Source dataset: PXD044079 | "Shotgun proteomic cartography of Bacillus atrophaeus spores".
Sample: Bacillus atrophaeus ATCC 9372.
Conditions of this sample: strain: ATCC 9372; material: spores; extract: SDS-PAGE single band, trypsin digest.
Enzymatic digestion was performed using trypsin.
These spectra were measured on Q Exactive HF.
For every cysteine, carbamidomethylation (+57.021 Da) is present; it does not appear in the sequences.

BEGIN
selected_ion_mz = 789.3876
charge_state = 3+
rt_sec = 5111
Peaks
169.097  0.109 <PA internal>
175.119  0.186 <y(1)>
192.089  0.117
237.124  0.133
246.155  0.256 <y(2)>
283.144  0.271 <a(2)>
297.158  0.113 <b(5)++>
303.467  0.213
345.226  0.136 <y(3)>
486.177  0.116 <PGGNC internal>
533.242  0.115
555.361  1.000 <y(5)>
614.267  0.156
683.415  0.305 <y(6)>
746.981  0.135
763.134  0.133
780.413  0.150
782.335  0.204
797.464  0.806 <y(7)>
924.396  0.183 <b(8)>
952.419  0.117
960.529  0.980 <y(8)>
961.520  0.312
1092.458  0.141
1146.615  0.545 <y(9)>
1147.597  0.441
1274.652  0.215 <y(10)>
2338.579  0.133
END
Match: YFKPGGNCPAQWYNQPLVAR
Confidence: confident, 99%
Modifications: only the fixed ones | Formula: C109H156N30O28S | Intensity explained: 68% | Bond coverage: 11 of 19 | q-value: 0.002 | Protein: Cell wall hydrolase (BATR1942_19960, A0ABM5M444) | Protein positions: 102-121 | Taxon: Bacillus atrophaeus | Observed mass: 2365.141 Da | Termini: one end was not made by the enzyme